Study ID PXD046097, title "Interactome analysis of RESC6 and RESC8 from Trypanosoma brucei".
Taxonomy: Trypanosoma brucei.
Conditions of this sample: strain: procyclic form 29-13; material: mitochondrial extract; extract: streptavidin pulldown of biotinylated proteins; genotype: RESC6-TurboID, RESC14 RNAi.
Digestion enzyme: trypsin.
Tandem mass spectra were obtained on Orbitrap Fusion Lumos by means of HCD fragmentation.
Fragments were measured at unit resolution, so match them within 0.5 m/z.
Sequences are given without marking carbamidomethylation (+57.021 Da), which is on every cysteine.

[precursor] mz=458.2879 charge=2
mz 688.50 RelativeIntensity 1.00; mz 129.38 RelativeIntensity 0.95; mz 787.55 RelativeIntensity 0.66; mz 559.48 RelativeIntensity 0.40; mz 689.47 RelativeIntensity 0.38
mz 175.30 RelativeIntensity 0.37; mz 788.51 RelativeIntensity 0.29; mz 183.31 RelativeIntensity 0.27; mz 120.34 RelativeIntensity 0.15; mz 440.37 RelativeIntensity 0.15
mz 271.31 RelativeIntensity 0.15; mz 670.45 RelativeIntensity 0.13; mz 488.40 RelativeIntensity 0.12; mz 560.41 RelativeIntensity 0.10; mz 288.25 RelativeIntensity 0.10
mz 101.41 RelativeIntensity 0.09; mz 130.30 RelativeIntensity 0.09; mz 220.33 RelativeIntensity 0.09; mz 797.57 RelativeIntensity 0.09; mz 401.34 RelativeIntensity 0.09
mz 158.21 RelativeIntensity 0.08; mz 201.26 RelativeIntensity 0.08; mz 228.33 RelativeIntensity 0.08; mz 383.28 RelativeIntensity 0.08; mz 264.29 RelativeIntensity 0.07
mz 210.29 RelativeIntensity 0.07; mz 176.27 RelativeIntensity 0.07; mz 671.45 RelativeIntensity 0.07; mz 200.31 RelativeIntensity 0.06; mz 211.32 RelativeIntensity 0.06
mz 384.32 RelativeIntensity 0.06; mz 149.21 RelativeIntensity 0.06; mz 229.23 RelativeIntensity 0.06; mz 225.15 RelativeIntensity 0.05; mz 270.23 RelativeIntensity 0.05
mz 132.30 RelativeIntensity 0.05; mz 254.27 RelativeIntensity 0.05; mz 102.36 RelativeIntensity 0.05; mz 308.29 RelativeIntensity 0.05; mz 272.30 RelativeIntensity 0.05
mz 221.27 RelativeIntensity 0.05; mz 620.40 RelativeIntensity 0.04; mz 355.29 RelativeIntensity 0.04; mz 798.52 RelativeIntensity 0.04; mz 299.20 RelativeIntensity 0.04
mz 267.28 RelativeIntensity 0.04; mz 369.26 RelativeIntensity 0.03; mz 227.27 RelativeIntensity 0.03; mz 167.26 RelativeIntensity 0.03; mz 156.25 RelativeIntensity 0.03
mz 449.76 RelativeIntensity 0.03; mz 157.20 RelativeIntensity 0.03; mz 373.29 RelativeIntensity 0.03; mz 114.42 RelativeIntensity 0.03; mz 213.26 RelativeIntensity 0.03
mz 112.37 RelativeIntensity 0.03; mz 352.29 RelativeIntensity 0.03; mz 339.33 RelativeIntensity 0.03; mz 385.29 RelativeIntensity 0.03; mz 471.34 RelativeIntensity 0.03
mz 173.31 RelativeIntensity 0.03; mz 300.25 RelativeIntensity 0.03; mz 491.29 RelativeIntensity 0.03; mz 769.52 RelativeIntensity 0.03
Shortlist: {"KVEASLLR": "99%"}
PTMs: none | Monoisotopic mass: 914.5549 Da | Organism: Trypanosoma brucei | Measured neutral mass: 914.561 Da | Order taken from the database: none
Ions assigned:
y6: 688.50
y7: 787.55
y5: 559.48
y6 13C: 689.47
y1: 175.30
y7 13C: 788.51
y2-NH3 or y5-H2O²⁺: 271.31
y6-H2O: 670.45
y4: 488.40
y5 13C: 560.41
y2: 288.25
y3: 401.34
y1-NH3: 158.21
b2: 228.33
b2-H2O: 210.29
a2: 200.31
y2-H2O: 270.23
b3-H2O: 339.33
y4-NH3: 471.34
y7-H2O: 769.52